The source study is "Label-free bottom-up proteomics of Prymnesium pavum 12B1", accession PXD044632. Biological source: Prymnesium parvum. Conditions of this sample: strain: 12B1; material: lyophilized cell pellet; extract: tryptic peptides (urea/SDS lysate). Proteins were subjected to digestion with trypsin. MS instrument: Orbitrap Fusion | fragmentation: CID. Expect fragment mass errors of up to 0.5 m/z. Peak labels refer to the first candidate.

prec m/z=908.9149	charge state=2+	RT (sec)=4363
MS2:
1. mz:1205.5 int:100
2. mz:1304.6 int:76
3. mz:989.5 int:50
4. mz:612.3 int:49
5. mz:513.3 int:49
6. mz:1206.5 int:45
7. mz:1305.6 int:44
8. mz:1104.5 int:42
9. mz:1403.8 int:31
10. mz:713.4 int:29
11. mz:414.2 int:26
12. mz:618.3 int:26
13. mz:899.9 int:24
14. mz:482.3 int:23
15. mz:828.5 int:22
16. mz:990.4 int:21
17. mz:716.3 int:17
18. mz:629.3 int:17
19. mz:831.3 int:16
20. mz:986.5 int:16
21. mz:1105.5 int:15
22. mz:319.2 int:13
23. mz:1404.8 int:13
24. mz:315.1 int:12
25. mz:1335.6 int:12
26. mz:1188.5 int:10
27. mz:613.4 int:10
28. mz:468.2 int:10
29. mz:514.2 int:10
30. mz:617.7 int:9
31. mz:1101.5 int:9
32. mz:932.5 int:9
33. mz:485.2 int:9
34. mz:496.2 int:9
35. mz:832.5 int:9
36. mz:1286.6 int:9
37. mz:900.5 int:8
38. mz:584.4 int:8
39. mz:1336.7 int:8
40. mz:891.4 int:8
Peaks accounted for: 319.2 y(3) | 482.3 y(4) | 629.3 y(5) | 716.3 y(6) | 831.3 y(7) | 932.5 y(8) | 989.5 y(9) | 1104.5 y(10) | 1205.5 y(11) | 1304.6 y(12) | 1403.8 y(13) | 315.1 b(3) | 414.2 b(4) | 513.3 b(5) | 612.3 b(6) | 713.4 b(7) | 828.5 b(8) | 986.5 b(10) | 1101.5 b(11) | 1188.5 b(12) | 1335.6 b(13) | 1286.6 y(12)-H2O | 496.2 b(5)-NH3 | 485.2 a(5) | 584.4 a(6) | 899.9 parent-H2O^2+ | 514.2 b(5) isotope | 613.4 b(6) isotope | 832.5 y(7) isotope | 990.4 y(9) isotope | 1105.5 y(10) isotope | 1206.5 y(11) isotope | 1305.6 y(12) isotope | 1336.7 b(13) isotope | 1404.8 y(13) isotope
Rank 1: GEQVVVTDGTDSFYGSR (confidence 0.99)
Chemical formula: C77H117N21O30
Explained intensity: 93%
Cleavages seen: 12 of 16
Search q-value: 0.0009
Cleavage: one end was not made by the enzyme
Order taken from the database: G1-Q3, G15-R17